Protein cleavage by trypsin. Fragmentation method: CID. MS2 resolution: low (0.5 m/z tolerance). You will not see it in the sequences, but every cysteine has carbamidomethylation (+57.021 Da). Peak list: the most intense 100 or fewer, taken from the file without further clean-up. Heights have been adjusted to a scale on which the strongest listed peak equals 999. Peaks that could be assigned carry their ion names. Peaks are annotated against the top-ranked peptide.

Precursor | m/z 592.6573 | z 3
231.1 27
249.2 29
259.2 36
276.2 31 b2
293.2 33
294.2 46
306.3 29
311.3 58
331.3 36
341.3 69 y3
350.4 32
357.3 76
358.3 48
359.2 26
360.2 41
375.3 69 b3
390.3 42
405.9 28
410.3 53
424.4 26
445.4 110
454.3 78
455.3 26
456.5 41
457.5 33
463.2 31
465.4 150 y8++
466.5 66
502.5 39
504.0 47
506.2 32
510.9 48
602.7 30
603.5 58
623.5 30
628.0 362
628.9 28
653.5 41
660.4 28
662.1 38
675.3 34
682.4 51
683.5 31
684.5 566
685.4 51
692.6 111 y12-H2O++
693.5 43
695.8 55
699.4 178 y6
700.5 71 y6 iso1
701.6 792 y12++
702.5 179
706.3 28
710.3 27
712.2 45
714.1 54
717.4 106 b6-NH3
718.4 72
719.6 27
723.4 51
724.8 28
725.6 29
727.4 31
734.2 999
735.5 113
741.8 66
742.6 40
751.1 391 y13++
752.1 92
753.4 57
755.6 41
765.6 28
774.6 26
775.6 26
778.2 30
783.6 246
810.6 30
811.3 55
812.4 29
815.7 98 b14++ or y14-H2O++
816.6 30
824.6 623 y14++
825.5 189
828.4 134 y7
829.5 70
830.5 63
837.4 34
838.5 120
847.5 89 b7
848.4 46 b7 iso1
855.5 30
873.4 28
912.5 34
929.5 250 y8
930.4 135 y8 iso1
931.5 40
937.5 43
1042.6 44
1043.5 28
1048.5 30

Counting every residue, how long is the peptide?
Residues: 15.

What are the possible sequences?
KFVPVYITENMIGHK (confident, 99%)

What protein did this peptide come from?
Small ribosomal subunit protein uS19 (rpsS, Q6MJ18, Bdellovibrio bacteriovorus), residues 56 to 70.

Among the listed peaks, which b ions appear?
b2, b3 and b7.

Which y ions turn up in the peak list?
y3, y6, y7, y8, y12, y13 and y14.